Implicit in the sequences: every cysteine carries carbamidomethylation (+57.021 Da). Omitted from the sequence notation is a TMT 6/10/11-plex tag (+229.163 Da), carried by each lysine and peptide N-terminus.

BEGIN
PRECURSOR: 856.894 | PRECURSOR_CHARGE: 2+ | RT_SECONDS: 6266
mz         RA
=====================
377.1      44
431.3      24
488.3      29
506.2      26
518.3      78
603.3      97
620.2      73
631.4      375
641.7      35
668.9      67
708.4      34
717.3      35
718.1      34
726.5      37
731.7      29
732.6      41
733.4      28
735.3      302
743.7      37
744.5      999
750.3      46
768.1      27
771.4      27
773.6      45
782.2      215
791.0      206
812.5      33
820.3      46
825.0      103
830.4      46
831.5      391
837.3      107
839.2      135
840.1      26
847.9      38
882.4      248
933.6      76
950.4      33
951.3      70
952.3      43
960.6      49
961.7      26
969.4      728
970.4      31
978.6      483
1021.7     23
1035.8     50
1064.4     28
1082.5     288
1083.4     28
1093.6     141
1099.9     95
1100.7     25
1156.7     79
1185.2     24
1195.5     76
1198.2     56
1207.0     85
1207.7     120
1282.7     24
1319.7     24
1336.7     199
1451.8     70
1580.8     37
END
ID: NSSLLSFDNEDEN (0.99)
Monoisotopic mass: 1711.7740 Da
Explained intensity: 72%
Protein match: Uncharacterized protein KIAA1143 (KIAA1143, Q96AT1)
Observed mass: 1711.773 Da
Termini: one end was not made by the enzyme
Fragment annotation:
377.1 → y3
506.2 → y4
620.2 → y5
735.3 → y6
882.4 → y7
969.4 → y8
1082.5 → y9
1195.5 → y10
1282.7 → y11
431.3 → b2
518.3 → b3
631.4 → b4
744.5 → b5
831.5 → b6
978.6 → b7
1093.6 → b8
1207.7 → b9
1336.7 → b10
1451.8 → b11
1580.8 → b12
488.3 → y4-H2O
603.3 → y5-NH3
717.3 → y6-H2O
951.3 → y8-H2O
1064.4 → y9-H2O
726.5 → b5-H2O
960.6 → b7-H2O
1319.7 → b10-NH3
970.4 → y8 isotope
1083.4 → y9 isotope

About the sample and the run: organism=Homo sapiens. The sample: run type: fraction series; strain: Jurkat; material: cells; health: T-cell acute lymphoblastic leukemia cell line; time: 4 hours; tmt channels: vehicle (DMSO) x3, ALV1 1 µM, ALV2 1 µM; fraction: 10. Peptides were generated by digestion with trypsin. Setup: Orbitrap Fusion Lumos, CID. Low-resolution MS/MS; allow 0.5 m/z on fragment masses.